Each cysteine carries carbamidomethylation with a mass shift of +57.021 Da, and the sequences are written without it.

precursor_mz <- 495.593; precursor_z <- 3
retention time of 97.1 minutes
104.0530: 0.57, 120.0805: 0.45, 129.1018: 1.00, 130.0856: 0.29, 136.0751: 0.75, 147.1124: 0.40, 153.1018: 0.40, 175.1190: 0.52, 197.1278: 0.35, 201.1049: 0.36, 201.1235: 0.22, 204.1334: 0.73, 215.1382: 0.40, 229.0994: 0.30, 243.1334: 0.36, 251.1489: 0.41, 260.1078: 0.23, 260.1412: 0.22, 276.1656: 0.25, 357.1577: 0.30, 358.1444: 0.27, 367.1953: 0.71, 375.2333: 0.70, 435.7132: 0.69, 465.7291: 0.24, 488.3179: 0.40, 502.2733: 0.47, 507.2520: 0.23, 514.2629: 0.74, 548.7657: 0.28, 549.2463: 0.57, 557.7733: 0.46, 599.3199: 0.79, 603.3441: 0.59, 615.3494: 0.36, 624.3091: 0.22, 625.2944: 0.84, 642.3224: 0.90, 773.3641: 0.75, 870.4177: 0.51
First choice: MKIEIPMQFYGK (near certain)
Mods: none; Theoretical neutral mass: 1483.7567 Da; Matched intensity: 64%; Protein: Lipoprotein (BATR1942_00845, A0ABM5LTH2); Residues: 332-343; Protein's organism: Bacillus atrophaeus; Measured neutral mass: 1483.757 Da
Peak identities: Imm-M (104.0530), Imm-F (120.0805), y1-H2O (129.1018), y1-NH3 (130.0856), Imm-Y (136.0751), y1 (147.1124), int. PM-CO (201.1049), y2 (204.1334), int. IE-CO (215.1382), int. PM (229.0994), int. IE (243.1334), int. MQ (260.1078), b2 (260.1412), int. PMQ (357.1577), y3 (367.1953), y7(2+) (435.7132), b4 (502.2733), y4 (514.2629), b5 (615.3494), y5-NH3 (625.2944), y5 (642.3224), y6 (773.3641), y7 (870.4177)

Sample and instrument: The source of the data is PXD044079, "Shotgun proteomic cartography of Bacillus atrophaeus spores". The sample originates from Bacillus atrophaeus ATCC 9372. Recorded for this sample: strain: ATCC 9372; material: spores; extract: SDS-PAGE single band, trypsin digest. enzyme=trypsin. The mass spectrometer was Q Exactive HF.